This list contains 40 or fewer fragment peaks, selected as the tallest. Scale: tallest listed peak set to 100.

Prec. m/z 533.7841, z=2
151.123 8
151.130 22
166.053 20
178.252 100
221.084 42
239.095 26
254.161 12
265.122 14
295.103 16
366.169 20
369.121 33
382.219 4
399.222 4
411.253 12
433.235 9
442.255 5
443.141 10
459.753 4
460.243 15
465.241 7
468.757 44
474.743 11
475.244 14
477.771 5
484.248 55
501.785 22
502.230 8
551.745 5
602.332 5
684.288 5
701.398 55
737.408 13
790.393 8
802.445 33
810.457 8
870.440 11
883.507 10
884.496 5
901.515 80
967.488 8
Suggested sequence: VPKNYVTVM[+15.9949]
Confidence: high
Not ruled out: none in contention
Chemical formula: C48H79N11O14S | Calculated mass: 1065.5529 Da | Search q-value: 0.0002 | Protein's organism: Homo sapiens | Neutral mass: 1065.554 Da
Matched peaks:
151.123 8 ?
151.130 22 ?
166.053 20 y1
178.252 100 ?
221.084 42 ?
239.095 26 ?
254.161 12 ?
265.122 14 y2
295.103 16 ?
366.169 20 y3
369.121 33 ?
382.219 4 ?
399.222 4 ?
411.253 12 ?
433.235 9 ?
442.255 5 b8-H2O++
443.141 10 ?
459.753 4 ?
460.243 15 ?
465.241 7 y4
468.757 44 ?
474.743 11 ?
475.244 14 y8-H2O++
477.771 5 ?
484.248 55 y8++
501.785 22 precursor-CH4SO++
502.230 8 ?
551.745 5 ?
602.332 5 b5
684.288 5 ?
701.398 55 b6
737.408 13 ?
790.393 8 ?
802.445 33 b7
810.457 8 ?
870.440 11 y7
883.507 10 b8-H2O
884.496 5 ?
901.515 80 b8
967.488 8 y8

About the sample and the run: The sample is from Homo sapiens. Experimental condition: strain: JY cell line. The peptides were analyzed without enzymatic digestion. Fragmentation was carried out by CID.